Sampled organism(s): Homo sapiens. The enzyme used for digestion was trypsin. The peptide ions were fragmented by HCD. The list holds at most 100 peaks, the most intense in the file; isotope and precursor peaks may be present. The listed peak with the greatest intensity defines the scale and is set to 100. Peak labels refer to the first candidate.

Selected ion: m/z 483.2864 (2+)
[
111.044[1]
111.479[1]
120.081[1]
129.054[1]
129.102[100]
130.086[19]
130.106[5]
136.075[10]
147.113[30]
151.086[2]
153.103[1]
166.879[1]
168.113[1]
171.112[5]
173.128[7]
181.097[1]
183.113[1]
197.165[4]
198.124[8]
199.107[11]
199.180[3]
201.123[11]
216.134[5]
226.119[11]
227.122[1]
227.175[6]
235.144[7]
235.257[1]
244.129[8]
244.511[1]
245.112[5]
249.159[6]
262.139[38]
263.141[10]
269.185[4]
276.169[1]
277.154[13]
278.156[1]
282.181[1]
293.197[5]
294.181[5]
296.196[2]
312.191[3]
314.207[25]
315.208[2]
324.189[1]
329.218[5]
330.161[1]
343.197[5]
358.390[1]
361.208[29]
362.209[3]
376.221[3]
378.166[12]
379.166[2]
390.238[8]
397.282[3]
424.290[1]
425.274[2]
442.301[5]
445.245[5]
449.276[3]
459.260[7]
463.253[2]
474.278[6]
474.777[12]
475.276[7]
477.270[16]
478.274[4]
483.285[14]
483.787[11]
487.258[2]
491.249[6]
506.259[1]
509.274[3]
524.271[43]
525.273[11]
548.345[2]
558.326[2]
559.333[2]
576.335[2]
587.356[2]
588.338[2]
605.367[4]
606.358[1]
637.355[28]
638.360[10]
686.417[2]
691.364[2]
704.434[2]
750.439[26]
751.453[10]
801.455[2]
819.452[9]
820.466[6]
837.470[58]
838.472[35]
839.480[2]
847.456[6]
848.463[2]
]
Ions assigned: 129.102 y1-H2O, 837.470 y7, 524.271 y4, 262.139 y2, 838.472 y7 13C, 147.113 y1, 361.208 y3, 637.355 y5, 750.439 y6, 314.207 SII internal, 130.086 y1-NH3, 477.270 SIIY internal, 483.285 precursor++, 277.154 IY internal, 378.166 YVD internal, 474.777 precursor-NH3++, 199.107 b2-NH3, 525.273 y4 13C, 201.123 SI internal, 483.787 precursor++ 13C, 136.075 immonium Y, 638.360 y5 13C, 263.141 YV internal, 198.124 b2-H2O, 244.129 y2-H2O, 390.238 IIY internal, 173.128 SI-CO internal, 235.144 YV-CO internal, 475.276 precursor-NH3++ 13C, 249.159 IY-CO internal, 474.278 precursor-H2O++, 491.249 IYVD internal, 227.175 II internal, 294.181 b5-H2O++, 130.106 y1-H2O 13C, 343.197 y3-H2O, 442.301 b4, 245.112 y2-NH3, 329.218 b3, 216.134 b2, 478.274 SIIY internal 13C, 605.367 b5, 199.180 II-CO internal, 362.209 y3 13C, 376.221 IYV internal, 312.191 b3-NH3, 588.338 b5-NH3, 315.208 SII internal 13C, 587.356 b5-H2O, 296.196 SII-H2O internal, 704.434 b6, 839.480 y7 13C2, 425.274 b4-NH3, 801.455 b7-H2O, 686.417 b6-H2O, 379.166 YVD internal 13C, 278.156 IY internal 13C, 506.259 y4-H2O, 424.290 b4-H2O, 183.113 SI-H2O internal
ID: KSIIYVDK
Certainty: almost certain, 99%
Modified residues: none | Chemical formula: C45H76N10O13 | Calculated monoisotopic mass: 964.5593 Da | Error: -1.1 ppm | Intensity explained: 86% | Protein: Signal-transducing adaptor protein 1 (STAP1, Q9ULZ2) | Taxon: Homo sapiens | Stretches of unproven order: none